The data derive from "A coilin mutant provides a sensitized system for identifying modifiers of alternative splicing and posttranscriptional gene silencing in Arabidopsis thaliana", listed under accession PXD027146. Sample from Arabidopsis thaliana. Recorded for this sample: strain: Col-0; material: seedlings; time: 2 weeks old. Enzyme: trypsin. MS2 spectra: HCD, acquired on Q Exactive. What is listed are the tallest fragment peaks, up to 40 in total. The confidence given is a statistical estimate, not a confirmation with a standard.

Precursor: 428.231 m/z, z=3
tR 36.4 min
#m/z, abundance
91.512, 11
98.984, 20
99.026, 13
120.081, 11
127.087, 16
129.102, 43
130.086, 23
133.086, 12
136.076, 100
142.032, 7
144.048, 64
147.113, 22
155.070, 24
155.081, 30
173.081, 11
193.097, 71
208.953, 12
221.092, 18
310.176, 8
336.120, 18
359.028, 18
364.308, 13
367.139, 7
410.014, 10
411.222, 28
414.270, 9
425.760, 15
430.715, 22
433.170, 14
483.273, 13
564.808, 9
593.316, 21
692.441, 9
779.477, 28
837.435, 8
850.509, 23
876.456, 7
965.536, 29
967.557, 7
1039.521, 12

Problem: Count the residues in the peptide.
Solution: Residues: 11.

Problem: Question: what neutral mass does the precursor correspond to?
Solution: From (m/z − 1.00728) × 3 we get 1281.671 Da.

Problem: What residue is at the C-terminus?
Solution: Lysine, written K.

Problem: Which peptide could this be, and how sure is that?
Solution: PGYDASLRLYK (high)

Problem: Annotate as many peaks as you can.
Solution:
Y immonium 136.08
internal GY-CO 193.10
y1-H2O 129.10
b2 155.08
y8 965.54
y6 779.48
y7 850.51
y1-NH3 130.09
y1 147.11
b8^2 430.72
y10^2 593.32
internal GY 221.09
internal GYD 336.12
a2 127.09
y7^2 425.76
b4 433.17
y8^2 483.27
y5 692.44
y9^2 564.81
y2 310.18

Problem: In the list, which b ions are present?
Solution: b2, b4 and b8.

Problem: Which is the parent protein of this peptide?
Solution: (thale cress) hypothetical protein (AT9943_LOCUS17021, A0A7G2F1H0), residues 147 to 157 (other genes whose proteins hold it: 2).

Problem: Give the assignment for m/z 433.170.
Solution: Identity of m/z 433.170: b4 - the first 4 residues (PGYD), charge 1+.

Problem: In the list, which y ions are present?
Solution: y1, y2, y5, y6, y7, y8, y9 and y10.